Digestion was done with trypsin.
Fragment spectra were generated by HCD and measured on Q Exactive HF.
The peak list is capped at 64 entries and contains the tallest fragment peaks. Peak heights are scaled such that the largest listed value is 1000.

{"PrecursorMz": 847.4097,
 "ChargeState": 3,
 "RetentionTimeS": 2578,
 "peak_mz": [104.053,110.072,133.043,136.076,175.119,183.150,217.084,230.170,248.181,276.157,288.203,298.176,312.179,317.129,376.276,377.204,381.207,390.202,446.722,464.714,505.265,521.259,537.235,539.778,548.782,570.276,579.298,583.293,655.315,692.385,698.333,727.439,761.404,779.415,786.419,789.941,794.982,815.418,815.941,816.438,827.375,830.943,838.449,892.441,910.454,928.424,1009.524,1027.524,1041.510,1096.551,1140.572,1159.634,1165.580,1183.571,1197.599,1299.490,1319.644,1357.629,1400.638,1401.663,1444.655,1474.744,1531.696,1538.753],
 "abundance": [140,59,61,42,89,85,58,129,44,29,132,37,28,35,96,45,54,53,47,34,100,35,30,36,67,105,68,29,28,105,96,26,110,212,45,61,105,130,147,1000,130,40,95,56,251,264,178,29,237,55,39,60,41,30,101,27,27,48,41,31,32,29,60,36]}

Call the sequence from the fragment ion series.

Precursor m/z 847.4097 at 3+ works out to 2539.207 Da neutral mass.

y ions read from the C-terminal end; the starting point is water plus a proton (19.018):
y1 175.119: +156.101 = R
y2 312.179: +137.060 = H
y? 570.276: +258.097 = tentatively E + E
y? 698.333: +128.057 = Q
y? 827.375: +129.042 = E
y? 928.424: +101.049 = T
y? 1041.510: +113.086 = L/I
y? 1140.572: +99.062 = V
y? 1197.599: +57.027 = G
y? 1357.629: +160.030 = C(+57.02)
y? 1444.655: +87.026 = S
y? 1531.696: +87.041 = S
Going from the last y ion to the whole peptide (MH+): 1008.52 = a gap, not read here

From a start of one proton (1.007), the b ions read from the N-terminal end:
b? 579.298: +578.291 = possibly W + Y, after taking off the terminal +229.16 (order not shown)
b? 692.385: +113.087 = L/I
b? 779.415: +87.030 = S
b? 910.454: +131.039 = M
b? 1009.524: +99.070 = V
b? 1096.551: +87.027 = S
b? 1400.638: +304.087 = a gap, not read here

That gives <578.291>LSMVSSC[+57.0215]GVLTEQ<258.097>HR; these steps do not settle the rest. Leu and Ile weigh the same, so both are written L.

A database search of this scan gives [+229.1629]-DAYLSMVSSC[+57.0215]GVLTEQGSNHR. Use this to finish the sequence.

[+229.1629]-DAY accounts for the 578.291 gap (calc. 578.290).
GSN accounts for the 258.097 gap (calc. 258.096).
Its calculated mass is 2539.200 Da, and the precursor gives 2539.207.

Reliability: 99%
Labelled peaks: y1+ (175.119), y2+ (312.179), y5+ (570.276), y6+ (698.333), y7+ (827.375), y8+ (928.424), y8++ (464.714), y9+ (1041.510), y9++ (521.259), y10+ (1140.572), y11+ (1197.599), y12+ (1357.629), y13+ (1444.655), y14+ (1531.696), b3+ (579.298), b4+ (692.385), b5+ (779.415), b6+ (910.454), b7+ (1009.524), b8+ (1096.551), b11+ (1400.638), b5-H2O+ (761.404), b6-H2O+ (892.441), b9-H2O+ (1165.580), internal C[+57.0215]GV (317.129), imm M (104.053), imm H (110.072), imm C(cam) (133.043), imm Y (136.076), tag ion (230.170)